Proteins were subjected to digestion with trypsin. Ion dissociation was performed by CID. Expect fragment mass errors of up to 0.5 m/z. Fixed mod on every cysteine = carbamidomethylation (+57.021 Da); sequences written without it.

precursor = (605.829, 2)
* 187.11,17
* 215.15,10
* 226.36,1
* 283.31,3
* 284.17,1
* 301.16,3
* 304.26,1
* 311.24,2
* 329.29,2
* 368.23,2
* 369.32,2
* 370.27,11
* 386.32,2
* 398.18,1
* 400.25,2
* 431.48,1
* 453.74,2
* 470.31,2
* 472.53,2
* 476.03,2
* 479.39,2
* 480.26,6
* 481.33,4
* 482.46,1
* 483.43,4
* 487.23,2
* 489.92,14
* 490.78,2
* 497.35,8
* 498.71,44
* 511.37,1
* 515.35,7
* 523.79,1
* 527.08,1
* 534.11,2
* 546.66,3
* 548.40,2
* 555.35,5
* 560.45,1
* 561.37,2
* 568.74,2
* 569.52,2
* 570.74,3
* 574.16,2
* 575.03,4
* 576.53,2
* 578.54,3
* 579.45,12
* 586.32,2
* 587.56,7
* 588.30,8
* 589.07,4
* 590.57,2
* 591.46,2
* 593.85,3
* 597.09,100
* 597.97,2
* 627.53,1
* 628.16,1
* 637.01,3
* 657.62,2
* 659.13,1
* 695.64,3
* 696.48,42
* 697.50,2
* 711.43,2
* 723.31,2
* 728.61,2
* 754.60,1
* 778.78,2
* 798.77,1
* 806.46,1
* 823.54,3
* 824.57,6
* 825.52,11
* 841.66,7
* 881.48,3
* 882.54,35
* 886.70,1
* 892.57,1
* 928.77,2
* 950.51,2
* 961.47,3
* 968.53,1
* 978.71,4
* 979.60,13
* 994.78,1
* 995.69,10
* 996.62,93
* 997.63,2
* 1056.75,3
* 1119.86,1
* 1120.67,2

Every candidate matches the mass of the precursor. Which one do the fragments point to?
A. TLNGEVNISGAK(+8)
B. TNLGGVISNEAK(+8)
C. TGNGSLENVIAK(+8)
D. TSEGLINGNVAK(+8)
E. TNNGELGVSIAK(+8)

Choice A, TLNGEVNISGAK(+8). Matches among the b and y ions: 19 for A, 9 for B, 7 for C, 6 for D and 8 for E.

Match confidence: 0.99
Labelled peaks:
| m/z | ion |
|---|---|
| 187.11 | a2 |
| 215.15 | b2 |
| 283.31 | y3 |
| 301.16 | a3 |
| 370.27 | y4 |
| 386.32 | b4 |
| 483.43 | y5 |
| 489.92 | y10-H2O 2+ |
| 497.35 | b5-H2O |
| 498.71 | y10 2+ |
| 515.35 | b5 |
| 555.35 | y11 2+ |
| 579.45 | y6-H2O |
| 597.09 | precursor-H2O 2+ |
| 696.48 | y7 |
| 697.50 | y7 M+1 |
| 823.54 | b8-H2O |
| 824.57 | b8-NH3 |
| 825.52 | y8 |
| 882.54 | y9 |
| 978.71 | y10-H2O |
| 979.60 | y10-NH3 |
| 996.62 | y10 |
| 997.63 | y10 M+1 |